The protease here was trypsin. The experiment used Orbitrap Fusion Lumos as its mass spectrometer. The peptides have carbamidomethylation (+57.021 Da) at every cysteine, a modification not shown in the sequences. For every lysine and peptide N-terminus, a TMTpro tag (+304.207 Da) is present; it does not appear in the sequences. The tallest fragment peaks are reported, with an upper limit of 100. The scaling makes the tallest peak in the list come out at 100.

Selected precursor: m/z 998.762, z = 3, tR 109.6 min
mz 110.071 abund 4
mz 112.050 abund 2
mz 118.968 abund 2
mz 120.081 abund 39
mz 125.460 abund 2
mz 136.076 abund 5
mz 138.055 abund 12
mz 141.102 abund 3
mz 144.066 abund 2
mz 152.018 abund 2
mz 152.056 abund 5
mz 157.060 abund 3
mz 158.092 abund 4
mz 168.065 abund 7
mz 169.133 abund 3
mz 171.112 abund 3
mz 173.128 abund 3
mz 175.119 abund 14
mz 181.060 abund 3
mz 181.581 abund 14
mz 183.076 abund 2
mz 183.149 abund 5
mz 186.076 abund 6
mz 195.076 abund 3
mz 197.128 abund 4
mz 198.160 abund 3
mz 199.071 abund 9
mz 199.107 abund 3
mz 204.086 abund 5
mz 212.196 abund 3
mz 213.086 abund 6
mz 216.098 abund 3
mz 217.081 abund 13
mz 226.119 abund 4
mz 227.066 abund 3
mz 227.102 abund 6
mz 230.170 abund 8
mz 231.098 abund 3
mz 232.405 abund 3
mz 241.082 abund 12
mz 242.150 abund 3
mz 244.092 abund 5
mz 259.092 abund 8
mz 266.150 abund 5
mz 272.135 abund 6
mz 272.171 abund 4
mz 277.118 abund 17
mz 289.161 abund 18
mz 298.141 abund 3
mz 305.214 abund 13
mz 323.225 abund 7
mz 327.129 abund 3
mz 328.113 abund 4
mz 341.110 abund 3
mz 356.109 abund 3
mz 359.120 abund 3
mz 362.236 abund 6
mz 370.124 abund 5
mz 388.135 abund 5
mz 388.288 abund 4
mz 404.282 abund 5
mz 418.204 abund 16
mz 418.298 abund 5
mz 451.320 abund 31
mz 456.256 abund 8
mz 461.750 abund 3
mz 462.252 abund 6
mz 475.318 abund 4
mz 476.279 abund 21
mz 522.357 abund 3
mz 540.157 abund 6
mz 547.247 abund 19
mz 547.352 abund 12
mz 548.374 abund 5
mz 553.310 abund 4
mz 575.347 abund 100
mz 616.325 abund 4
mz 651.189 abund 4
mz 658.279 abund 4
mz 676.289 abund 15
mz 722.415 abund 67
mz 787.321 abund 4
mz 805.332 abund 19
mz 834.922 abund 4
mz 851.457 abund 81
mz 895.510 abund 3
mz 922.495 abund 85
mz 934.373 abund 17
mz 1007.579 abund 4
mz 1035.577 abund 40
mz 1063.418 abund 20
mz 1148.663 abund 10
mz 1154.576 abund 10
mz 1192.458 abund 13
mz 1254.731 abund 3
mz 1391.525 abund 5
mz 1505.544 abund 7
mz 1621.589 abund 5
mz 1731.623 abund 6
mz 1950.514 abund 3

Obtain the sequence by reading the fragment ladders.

With m/z 998.762 and charge 3+, the precursor has a neutral mass of 2993.264 Da.

Beginning at water plus a proton (19.018), read the y ions from the C-terminus:
y1 175.119: +156.101 = R
y2 289.161: +114.042 = N
y3 418.204: +129.043 = E
y4 547.247: +129.043 = E
y5 676.289: +129.042 = E
y6 805.332: +129.043 = E
y7 934.373: +129.041 = E
y8 1063.418: +129.045 = E
y9 1192.458: +129.040 = E
Last y ion to MH+: 1801.81 = an unread stretch

b ladder from the N-terminus, baseline proton = 1.007:
b1 362.236: +361.229 = G with the terminal +304.21
b2 476.279: +114.043 = N
b3 575.347: +99.068 = V
b4 722.415: +147.068 = F
b5 851.457: +129.042 = E
b6 922.495: +71.038 = A
b7 1035.577: +113.082 = L/I
b8 1148.663: +113.086 = L/I

Joining the ladders at b 1148.663 and y 1192.458: 654.16 = an unread stretch

The steps fix GNVFEALL<gap 654.16>EEEEEEENR, where a mass stands for residues that they leave open. Any L could be I.

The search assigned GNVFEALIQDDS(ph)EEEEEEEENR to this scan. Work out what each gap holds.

QDDS(ph)E accounts for the 654.16 gap (calc. 654.153).
Calculated mass 2993.262 Da; observed 2993.264 Da.

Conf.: confident
Labelled peaks: F immonium 120.081 | y1-NH3 158.092 | y1 175.119 | internal QD-CO 216.098 | internal EE-CO 231.098 | internal EE-H2O 241.082 | internal IQ 242.150 | internal QD 244.092 | internal EE 259.092 | y2-NH3 272.135 | internal FE 277.118 | y2 289.161 | tag ion 305.214 | internal QDD 359.120 | b1 362.236 | internal EEE-H2O 370.124 | internal EEE 388.135 | y3 418.204 | b2 476.279 | y4 547.247 | a3 547.352 | b3 575.347 | y5-H2O 658.279 | y5 676.289 | b4 722.415 | y6-H2O 787.321 | y6 805.332 | b5 851.457 | b6 922.495 | y7 934.373 | a7 1007.579 | b7 1035.577 | y8 1063.418 | b8 1148.663 | y9 1192.458 | y12-H3PO4 1505.544